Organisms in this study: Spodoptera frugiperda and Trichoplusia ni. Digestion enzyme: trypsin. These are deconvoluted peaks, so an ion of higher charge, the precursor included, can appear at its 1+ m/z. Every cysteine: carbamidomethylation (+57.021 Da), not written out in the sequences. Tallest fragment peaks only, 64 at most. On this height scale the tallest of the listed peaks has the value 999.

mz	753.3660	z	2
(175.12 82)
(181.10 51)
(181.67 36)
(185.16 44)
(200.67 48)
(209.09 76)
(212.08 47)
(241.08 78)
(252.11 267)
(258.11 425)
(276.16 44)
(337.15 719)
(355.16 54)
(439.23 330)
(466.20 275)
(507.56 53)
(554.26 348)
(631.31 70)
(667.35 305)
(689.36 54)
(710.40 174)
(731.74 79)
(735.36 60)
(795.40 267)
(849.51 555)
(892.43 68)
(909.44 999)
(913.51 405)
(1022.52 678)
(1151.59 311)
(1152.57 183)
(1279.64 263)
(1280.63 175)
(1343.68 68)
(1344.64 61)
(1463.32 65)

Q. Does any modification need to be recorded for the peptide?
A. No, nothing to report.

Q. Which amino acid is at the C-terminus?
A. Arginine, written R.

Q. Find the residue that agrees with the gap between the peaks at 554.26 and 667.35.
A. The spacing of 113.09 matches leucine or isoleucine (L/I), whose residue mass is 113.08.

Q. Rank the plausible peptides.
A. EPQELNQIDYTR
Confidence: 99%

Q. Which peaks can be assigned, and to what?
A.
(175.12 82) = y1
(181.10 51) = unassigned
(181.67 36) = unassigned
(185.16 44) = unassigned
(200.67 48) = unassigned
(209.09 76) = b2-18
(212.08 47) = unassigned
(241.08 78) = unassigned
(252.11 267) = unassigned
(258.11 425) = internal QE
(276.16 44) = unassigned
(337.15 719) = b3-18
(355.16 54) = b3
(439.23 330) = y3
(466.20 275) = b4-18
(507.56 53) = unassigned
(554.26 348) = y4
(631.31 70) = y10-18^2
(667.35 305) = y5
(689.36 54) = unassigned
(710.40 174) = unassigned
(731.74 79) = unassigned
(735.36 60) = unassigned
(795.40 267) = y6
(849.51 555) = unassigned
(892.43 68) = y7-17
(909.44 999) = y7
(913.51 405) = unassigned
(1022.52 678) = y8
(1151.59 311) = y9
(1152.57 183) = unassigned
(1279.64 263) = y10
(1280.63 175) = unassigned
(1343.68 68) = unassigned
(1344.64 61) = unassigned
(1463.32 65) = unassigned

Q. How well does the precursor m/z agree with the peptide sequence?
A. Since the calculated m/z is 753.3652, the error works out to +1.1 ppm.